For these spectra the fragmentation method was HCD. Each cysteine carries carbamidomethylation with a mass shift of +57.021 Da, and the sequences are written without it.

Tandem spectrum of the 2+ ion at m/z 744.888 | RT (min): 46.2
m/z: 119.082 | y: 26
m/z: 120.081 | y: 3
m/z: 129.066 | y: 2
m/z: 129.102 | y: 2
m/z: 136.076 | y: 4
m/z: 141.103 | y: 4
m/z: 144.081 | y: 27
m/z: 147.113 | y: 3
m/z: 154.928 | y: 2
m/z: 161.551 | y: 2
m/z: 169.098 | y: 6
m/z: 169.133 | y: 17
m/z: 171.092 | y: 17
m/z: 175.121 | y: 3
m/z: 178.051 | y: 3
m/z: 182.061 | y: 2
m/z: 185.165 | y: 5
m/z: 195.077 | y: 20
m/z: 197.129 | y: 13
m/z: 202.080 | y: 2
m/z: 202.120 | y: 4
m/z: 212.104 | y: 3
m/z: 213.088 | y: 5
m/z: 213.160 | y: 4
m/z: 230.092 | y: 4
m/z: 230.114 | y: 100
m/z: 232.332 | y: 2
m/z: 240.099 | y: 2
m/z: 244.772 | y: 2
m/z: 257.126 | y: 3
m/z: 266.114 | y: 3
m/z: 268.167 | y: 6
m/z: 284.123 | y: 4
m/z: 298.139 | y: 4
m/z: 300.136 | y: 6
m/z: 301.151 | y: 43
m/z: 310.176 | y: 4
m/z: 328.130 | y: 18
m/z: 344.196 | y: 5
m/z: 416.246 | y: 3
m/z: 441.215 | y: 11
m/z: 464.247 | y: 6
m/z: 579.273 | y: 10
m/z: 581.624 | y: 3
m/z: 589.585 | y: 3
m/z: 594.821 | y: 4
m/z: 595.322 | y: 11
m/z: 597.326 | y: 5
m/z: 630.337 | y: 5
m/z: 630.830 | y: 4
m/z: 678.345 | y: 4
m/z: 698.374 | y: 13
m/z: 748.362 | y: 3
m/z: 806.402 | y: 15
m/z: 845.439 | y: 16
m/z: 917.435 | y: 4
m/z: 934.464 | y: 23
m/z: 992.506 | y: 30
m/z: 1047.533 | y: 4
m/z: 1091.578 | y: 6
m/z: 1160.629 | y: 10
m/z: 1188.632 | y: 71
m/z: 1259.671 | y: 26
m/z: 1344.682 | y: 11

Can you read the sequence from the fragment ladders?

A neutral mass of 1487.761 Da follows from the precursor at m/z 744.888 with charge 2+.

From the C-terminus, the y series, with water plus one proton (19.018) as its origin:
y1 147.113: +128.095 = K
y2 310.176: +163.063 = Y
y? 597.326: +287.150 = a gap that could be M + R
y? 698.374: +101.048 = T
y? 845.439: +147.065 = F
y? 992.506: +147.067 = F
y? 1091.578: +99.072 = V
y? 1188.632: +97.054 = P
y? 1259.671: +71.039 = A
MH+ exceeds the last y ion by 229.10, corresponding to a gap that could be Q + T

b ladder, read from the N-terminal end, beginning with a proton (1.007):
b2 230.114: +229.107 = a gap that could be Q + T
b3 301.151: +71.037 = A

The steps fix [gap 229.107]APVFFT[gap 287.150]YK, where a mass stands for residues that they leave open.

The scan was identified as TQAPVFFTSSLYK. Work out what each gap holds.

229.107 = TQ (calculated 229.106)
287.150 = SSL (calculated 287.148)
Its calculated mass is 1487.766 Da, and the precursor gives 1487.761.

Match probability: 99%
Peak identities:
y1	147.113
y2	310.176
y5	597.326
y6	698.374
y7	845.439
y8	992.506
y9	1091.578
y10	1188.632
y10 2+	594.821
y11	1259.671
y11 2+	630.337
b2	230.114
b3	301.151
y1-H2O	129.102
b2-H2O	212.104
b2-NH3	213.088
b3-NH3	284.123
a2	202.120
int. AP-CO	141.103
int. AP	169.098
int. PV-CO	169.133
int. PV	197.129
int. APV	268.167
int. PVF	344.196
imm(F)	120.081
imm(Y)	136.076